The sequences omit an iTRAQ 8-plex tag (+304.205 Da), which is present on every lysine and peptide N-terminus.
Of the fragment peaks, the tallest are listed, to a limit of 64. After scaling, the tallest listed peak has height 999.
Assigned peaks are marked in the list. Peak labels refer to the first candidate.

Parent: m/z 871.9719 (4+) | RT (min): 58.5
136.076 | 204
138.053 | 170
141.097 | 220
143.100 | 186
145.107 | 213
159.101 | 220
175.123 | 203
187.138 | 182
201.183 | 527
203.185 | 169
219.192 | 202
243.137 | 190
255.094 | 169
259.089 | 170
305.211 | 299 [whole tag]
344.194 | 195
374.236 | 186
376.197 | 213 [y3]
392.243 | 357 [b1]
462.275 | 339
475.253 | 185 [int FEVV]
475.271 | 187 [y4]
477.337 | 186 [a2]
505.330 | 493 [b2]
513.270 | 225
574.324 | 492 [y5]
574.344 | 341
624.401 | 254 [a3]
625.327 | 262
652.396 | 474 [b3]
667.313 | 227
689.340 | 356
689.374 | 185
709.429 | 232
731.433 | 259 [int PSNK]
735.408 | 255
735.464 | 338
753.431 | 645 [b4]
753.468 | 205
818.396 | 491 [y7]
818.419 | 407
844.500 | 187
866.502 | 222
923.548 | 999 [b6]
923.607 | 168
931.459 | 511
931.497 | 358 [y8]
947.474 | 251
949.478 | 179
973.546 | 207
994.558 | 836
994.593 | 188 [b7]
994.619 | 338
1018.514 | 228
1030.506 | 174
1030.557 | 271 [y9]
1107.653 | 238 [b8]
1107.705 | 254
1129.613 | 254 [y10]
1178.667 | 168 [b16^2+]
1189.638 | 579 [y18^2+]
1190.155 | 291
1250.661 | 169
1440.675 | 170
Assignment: SLFTIGALPSNKLEFEVVLEDVVSNR - 99%
PTMs: only the fixed ones
Chemical formula: C144[13C]14H258N38[15N]2O47
Bond coverage: 14 of 25
Source protein: Protein argonaute (Ahy_A04g021608, A0A445DKV8)
Precursor neutral mass: 3483.858 Da
Stretches of unproven order: I5-G6, P9-E16, E20-D21, S24-R26

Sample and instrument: Source organism: Arachis hypogaea. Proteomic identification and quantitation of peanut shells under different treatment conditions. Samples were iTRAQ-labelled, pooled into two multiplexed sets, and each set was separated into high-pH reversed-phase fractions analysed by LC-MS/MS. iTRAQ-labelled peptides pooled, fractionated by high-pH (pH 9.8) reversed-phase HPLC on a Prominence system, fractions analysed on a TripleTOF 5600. Sample conditions: run type: fraction series; material: shell; extract: high-pH reversed-phase peptide fraction; itraq channels: mixed treatment conditions. The protein sample was treated with trypsin for digestion. Recorded on TripleTOF 5600.